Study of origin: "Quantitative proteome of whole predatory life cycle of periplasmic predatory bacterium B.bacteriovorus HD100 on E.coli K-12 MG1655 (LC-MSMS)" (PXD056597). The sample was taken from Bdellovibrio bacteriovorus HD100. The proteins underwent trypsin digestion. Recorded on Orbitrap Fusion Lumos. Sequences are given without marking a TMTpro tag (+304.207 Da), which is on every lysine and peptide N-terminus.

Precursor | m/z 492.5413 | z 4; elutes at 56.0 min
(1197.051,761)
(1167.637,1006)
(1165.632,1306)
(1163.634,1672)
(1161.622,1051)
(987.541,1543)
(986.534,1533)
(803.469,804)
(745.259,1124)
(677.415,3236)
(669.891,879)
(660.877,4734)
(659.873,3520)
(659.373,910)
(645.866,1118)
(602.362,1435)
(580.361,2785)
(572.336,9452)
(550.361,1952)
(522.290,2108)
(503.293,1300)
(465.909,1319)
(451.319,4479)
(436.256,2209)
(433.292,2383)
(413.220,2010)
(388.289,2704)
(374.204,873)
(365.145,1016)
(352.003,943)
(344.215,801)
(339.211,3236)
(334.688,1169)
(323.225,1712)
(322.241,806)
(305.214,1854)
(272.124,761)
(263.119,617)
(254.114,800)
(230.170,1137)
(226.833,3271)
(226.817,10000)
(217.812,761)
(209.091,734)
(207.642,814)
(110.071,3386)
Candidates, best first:
#1 QKYDFPEK, 98%
Modified residues: only the fixed ones; Formula: C73[13C]21H146N14[15N]6O24; Calculated mass: 1966.1345 Da; Matched intensity: 30%; Bond coverage: 5 of 7; Taxon: Bdellovibrio bacteriovorus; Order not shown by the fragments: Q1-K2, Y3-D4
Matched peaks: 305.214 = intact tag, 339.211 = y3++, 433.292 = b2++, 451.319 = y1, 572.336 = b4++, 580.361 = y2, 645.866 = b5++, 677.415 = y3